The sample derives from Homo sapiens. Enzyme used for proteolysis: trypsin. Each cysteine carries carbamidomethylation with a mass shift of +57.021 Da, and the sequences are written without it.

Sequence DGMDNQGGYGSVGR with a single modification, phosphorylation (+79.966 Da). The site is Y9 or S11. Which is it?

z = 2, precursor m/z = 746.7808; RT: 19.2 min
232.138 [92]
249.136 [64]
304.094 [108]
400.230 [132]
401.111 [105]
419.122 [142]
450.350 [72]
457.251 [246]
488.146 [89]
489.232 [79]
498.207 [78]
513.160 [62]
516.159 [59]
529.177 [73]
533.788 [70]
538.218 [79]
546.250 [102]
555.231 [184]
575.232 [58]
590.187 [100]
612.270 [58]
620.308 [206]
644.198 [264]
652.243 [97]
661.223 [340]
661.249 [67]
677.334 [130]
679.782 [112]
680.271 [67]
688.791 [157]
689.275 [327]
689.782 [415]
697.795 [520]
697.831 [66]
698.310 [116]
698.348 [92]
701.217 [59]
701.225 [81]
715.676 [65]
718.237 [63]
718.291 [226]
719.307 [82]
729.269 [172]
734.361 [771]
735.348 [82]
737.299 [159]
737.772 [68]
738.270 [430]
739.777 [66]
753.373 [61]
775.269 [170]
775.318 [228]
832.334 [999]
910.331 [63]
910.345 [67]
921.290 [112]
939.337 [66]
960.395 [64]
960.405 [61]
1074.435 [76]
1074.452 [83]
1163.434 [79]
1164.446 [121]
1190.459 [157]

For y4 at 498.207 and y5 at 555.231, S11 gives a match and placement on Y9 gives none. S11 carries the modification: DGMDNQGGYGS[Phospho]VGR.

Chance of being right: 0.99
Assigned peaks: 232.138 [y2] | 304.094 [b3] | 400.230 [y4-H3PO4] | 401.111 [b4-H2O] | 419.122 [b4] | 457.251 [y5-H3PO4] | 498.207 [y4] | 546.250 [y11-H3PO4 2+] | 555.231 [y5] | 620.308 [y6-H3PO4] | 644.198 [b6-NH3] | 652.243 [y12-NH3 2+] | 661.223 [b6] | 677.334 [y7-H3PO4] | 680.271 [y13-H2O 2+] | 689.275 [y13 2+] | 689.782 [y13 2+ M+1] | 697.795 [parent-H3PO4 2+] | 701.217 [b7-NH3] | 718.237 [b7] | 718.291 [y6] | 734.361 [y8-H3PO4] | 737.772 [parent-H2O 2+] | 738.270 [parent-NH3 2+] | 775.269 [b8] | 775.318 [y7] | 832.334 [y8] | 921.290 [b9-NH3] | 960.395 [y9] | 1074.435 [y10] | 1163.434 [b12-H3PO4]